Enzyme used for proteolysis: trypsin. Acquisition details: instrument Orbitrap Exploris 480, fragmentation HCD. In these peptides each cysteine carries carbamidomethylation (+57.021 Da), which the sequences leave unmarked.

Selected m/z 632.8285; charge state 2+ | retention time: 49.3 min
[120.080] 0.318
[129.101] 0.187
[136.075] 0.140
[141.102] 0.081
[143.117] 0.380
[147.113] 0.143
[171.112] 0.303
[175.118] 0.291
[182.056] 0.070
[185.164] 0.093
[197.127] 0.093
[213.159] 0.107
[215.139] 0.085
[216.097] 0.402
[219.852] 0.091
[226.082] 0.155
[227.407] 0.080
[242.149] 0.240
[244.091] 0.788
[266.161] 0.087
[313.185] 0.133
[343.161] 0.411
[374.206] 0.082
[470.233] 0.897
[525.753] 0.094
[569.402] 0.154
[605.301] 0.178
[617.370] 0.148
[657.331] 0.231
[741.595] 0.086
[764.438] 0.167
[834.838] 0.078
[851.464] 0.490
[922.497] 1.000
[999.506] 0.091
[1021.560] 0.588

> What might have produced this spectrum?
NEVASFTDLIR
Conf.: 0.99
Other candidates: n/a

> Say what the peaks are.
m/z 120.080: imm. F
m/z 143.117: int. VA-CO
m/z 171.112: int. VA
m/z 175.118: y1
m/z 216.097: a2
m/z 226.082: b2-H2O
m/z 244.091: b2
m/z 343.161: b3
m/z 374.206: y6-NH3^2
m/z 617.370: y5
m/z 764.438: y6
m/z 851.464: y7
m/z 922.497: y8
m/z 1021.560: y9

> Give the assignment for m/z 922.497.
What appears at m/z 922.497 is y8, namely the last 8 residues (ASFTDLIR), charge 1+.

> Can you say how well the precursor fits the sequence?
Calc. m/z 632.8302, error -2.7 ppm.

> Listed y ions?
y1, y5, y6, y7, y8 and y9.